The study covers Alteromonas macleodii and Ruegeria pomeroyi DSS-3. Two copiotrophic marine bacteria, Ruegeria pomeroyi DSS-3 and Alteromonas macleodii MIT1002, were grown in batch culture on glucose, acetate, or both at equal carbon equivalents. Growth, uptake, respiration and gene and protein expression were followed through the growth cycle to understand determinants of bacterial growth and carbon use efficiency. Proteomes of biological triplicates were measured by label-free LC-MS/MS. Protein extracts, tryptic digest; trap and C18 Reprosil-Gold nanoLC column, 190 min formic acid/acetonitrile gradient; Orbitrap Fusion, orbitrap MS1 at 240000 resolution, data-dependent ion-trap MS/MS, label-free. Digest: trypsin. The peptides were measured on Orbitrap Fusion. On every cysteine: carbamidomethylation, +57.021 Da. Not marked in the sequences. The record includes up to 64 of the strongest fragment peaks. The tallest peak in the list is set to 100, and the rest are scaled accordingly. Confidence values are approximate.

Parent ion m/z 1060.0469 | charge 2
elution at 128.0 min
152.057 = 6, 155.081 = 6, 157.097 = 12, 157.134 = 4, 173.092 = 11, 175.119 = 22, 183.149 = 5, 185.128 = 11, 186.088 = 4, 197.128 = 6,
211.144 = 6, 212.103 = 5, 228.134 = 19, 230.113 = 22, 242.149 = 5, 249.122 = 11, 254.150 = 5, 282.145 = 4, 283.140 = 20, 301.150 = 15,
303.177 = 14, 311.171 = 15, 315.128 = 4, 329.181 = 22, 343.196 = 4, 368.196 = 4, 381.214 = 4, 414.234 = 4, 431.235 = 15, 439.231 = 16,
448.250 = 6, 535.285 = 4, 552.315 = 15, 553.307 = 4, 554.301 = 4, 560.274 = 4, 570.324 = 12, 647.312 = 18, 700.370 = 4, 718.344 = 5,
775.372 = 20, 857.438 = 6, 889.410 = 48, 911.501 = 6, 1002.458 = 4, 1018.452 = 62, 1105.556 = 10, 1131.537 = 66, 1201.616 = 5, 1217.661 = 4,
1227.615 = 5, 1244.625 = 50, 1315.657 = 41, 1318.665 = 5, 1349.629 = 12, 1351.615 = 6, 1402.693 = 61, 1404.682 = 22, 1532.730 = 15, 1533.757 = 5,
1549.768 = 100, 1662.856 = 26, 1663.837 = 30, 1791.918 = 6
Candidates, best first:
1) GVATQIFSALLENGASEQGAR (0.99)
Molecular formula: C90H147N27O32
Bonds covered: 18 of 20
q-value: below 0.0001
Protein: ATP synthase gamma chain (atpG, Q5LNP0)
Protein's organism: Ruegeria pomeroyi
Precursor neutral mass: 2118.079 Da
Order not fixed by the main ion series: G1-V2, G19-A20
Fragment ions:
1549.77: y15
1131.54: y11
1018.45: y10
1402.69: y14
1244.63: y12
889.41: y9
1315.66: y13
1662.86: y16
230.11: int TQ
175.12: y1
329.18: b4
775.37: y8
283.14: int ATQ-18
228.13: b3
647.31: y6
439.23: b5-18
301.15: int ATQ
431.24: y4
1532.73: y15-17
552.32: b6-18
311.17: b4-18
303.18: y3
157.10: b2
570.32: b6
185.13: int AL
173.09: int AT
155.08: int AT-18
242.15: int QI
718.34: y7
212.10: int TQ-18
560.27: y5
700.37: b7-17
157.13: int AL-28
343.20: int TQI
315.13: int EQG
186.09: int QG
414.23: int ATQI